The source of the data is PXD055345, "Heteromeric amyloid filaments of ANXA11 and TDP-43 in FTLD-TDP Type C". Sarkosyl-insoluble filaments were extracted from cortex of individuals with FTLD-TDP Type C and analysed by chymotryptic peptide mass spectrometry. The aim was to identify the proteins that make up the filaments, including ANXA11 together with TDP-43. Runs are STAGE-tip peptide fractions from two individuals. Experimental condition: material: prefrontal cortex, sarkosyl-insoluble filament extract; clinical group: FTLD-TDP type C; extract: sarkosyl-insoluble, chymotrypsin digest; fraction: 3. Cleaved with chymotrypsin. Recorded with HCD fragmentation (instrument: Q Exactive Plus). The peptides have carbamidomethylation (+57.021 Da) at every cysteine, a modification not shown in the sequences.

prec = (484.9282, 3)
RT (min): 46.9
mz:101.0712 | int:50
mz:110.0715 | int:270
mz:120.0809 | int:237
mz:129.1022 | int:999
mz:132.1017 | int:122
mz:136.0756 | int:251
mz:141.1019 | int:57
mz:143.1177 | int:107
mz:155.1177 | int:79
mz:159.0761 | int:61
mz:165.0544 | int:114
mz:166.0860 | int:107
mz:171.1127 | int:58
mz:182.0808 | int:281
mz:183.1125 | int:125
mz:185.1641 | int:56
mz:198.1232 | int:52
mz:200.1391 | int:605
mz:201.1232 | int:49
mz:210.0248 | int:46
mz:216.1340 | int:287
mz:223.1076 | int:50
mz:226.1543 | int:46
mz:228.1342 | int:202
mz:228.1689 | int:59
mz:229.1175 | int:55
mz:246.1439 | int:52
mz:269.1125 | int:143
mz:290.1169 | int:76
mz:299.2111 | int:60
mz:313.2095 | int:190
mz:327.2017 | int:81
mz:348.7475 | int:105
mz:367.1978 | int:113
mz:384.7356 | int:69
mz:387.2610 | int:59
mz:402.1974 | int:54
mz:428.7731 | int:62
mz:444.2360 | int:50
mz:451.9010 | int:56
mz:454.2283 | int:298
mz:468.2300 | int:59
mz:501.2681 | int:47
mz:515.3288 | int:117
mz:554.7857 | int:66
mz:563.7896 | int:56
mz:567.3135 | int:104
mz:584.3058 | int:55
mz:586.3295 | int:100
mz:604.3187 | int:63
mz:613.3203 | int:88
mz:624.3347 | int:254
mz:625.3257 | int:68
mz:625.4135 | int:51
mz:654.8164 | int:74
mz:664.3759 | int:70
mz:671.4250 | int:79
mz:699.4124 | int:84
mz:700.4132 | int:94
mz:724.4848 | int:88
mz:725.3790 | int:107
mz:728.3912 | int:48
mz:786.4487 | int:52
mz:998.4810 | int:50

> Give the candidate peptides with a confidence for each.
NLVKDSATGLSKGY
P(correct): 0.99

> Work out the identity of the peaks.
  182.08 y1
  367.20 y3
  454.23 y4
  567.31 y5
  624.33 y6
  725.38 y7
  998.48 y10
  563.79 y11++
  613.32 y12++
  228.13 b2
  327.20 b3
  728.39 b7
  554.79 y11-H2O++
  604.32 y12-H2O++
  200.14 a2
  299.21 a3
  402.20 int KDSA
  136.08 immonium Y